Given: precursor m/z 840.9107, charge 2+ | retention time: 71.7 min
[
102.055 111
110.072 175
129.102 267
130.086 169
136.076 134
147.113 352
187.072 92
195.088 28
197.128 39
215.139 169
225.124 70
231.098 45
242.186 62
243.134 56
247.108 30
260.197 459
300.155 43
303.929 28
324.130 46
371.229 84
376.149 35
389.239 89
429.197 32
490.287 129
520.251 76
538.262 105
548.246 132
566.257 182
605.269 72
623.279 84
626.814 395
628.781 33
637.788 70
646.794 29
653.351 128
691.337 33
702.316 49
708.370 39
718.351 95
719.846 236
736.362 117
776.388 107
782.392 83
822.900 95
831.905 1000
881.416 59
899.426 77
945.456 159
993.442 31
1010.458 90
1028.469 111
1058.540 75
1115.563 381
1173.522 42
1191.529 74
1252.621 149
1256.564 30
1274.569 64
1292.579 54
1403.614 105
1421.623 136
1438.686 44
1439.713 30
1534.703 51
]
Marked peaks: 147.113 -> y1; 260.197 -> y2; 389.239 -> y3; 490.287 -> y4; 653.351 -> y5; 782.392 -> y6; 945.456 -> y7; 1058.540 -> y8; 1115.563 -> y9; 1252.621 -> y10; 626.814 -> y10++; 691.337 -> y11++; 1438.686 -> y12; 719.846 -> y12++; 776.388 -> y13++; 243.134 -> b2; 300.155 -> b3; 429.197 -> b4; 566.257 -> b5; 623.279 -> b6; 736.362 -> b7; 899.426 -> b8; 1028.469 -> b9; 1191.529 -> b10; 1292.579 -> b11; 646.794 -> b11++; 1421.623 -> b12; 1534.703 -> b13; 129.102 -> y1-H2O; 130.086 -> y1-NH3; 242.186 -> y2-H2O; 371.229 -> y3-H2O; 225.124 -> b2-H2O; 548.246 -> b5-H2O; 605.269 -> b6-H2O; 718.351 -> b7-H2O; 881.416 -> b8-H2O; 1010.458 -> b9-H2O; 1173.522 -> b10-H2O; 1274.569 -> b11-H2O; 637.788 -> b11-H2O++; 1403.614 -> b12-H2O; 702.316 -> b12-H2O++; 102.055 -> a1; 215.139 -> a2; 538.262 -> a5; 708.370 -> a7; 831.905 -> parent-H2O++; 187.072 -> int(GE); 195.088 -> int(HG); 231.098 -> int(TE); 324.130 -> int(GEH); 110.072 -> immonium H; 136.076 -> immonium Y
Hits:
1. ELGEHGLYEYTELK (prob. 99%)
Mods: none; Chemical formula: C76H113N17O26; Theoretical neutral mass: 1679.8043 Da; Precursor mass error: +1.5 ppm; Cleavages seen: 13 of 13; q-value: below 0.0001; Stretches of unproven order: none

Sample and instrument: Sampled organism(s): Mus musculus. Recorded for this sample: genotype: wild type; health: healthy. Digested with trypsin. Instrument used: Q Exactive HF-X. Fragmentation used: HCD.